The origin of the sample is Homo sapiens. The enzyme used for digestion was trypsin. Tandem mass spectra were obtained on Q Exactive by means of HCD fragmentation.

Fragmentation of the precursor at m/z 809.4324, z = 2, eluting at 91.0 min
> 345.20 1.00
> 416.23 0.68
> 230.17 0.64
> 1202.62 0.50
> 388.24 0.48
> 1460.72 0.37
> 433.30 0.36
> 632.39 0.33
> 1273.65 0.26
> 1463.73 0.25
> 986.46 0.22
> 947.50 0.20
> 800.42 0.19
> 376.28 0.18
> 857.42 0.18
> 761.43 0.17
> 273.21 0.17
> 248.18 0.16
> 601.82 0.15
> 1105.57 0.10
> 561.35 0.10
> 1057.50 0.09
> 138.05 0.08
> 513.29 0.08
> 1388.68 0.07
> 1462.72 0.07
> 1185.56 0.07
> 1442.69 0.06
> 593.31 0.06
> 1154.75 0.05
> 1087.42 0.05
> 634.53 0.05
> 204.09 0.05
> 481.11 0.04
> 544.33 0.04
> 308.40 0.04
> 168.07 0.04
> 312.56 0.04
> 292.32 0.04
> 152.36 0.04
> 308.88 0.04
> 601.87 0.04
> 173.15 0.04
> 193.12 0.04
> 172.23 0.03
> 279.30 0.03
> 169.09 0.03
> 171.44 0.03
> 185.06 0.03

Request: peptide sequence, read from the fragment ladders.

The 2+ precursor at m/z 809.4324 corresponds to a neutral mass of 1616.850 Da.

y series | from C-terminus | start H2O + H+ (19.018):
y1 376.28: +357.26 = K(+229.16)
y2 433.30: +57.02 = G
y3 561.35: +128.05 = Q
y4 632.39: +71.04 = A
y5 761.43: +129.04 = E
y? 947.50: +186.07 = a gap, perhaps W, or A + D, or E + G
y? 1105.57: +158.07 = a gap, perhaps A + S, or G + T
y? 1202.62: +97.05 = P
y? 1273.65: +71.03 = A
Remainder from the last y ion to MH+: 344.21 = D with the terminal +229.16

Series: b; read from: N-terminus; start: a proton (1.007):
b1 345.20: +344.19 = D with the terminal +229.16
b2 416.23: +71.03 = A
b3 513.29: +97.06 = P
b? 857.42: +344.13 = a gap (residues unknown)
b? 986.46: +129.04 = E
b? 1057.50: +71.04 = A
b? 1185.56: +128.06 = Q
Taking water and the last b ion from MH+ leaves 414.29 = a gap, perhaps G + K(+229.16)

Together the steps give (tmt)-DAP[158.07][186.07]EAQGK(tmt), with each open stretch written as its mass.

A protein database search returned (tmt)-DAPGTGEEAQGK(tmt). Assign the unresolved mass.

- GT: calculated 158.069, observed 158.07
- GE: calculated 186.064, observed 186.07
Total: 1616.841 Da calculated, 1616.850 Da from the precursor.

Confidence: 90%
Fragment ions:
- 376.28: y1
- 433.30: y2
- 561.35: y3
- 632.39: y4
- 761.43: y5
- 947.50: y7
- 1105.57: y9
- 1202.62: y10
- 601.82: y10++
- 1273.65: y11
- 345.20: b1
- 416.23: b2
- 513.29: b3
- 857.42: b7
- 986.46: b8
- 1057.50: b9
- 1185.56: b10
- 544.33: y3-NH3
- 388.24: a2
- 800.42: p-H2O++
- 230.17: intact tag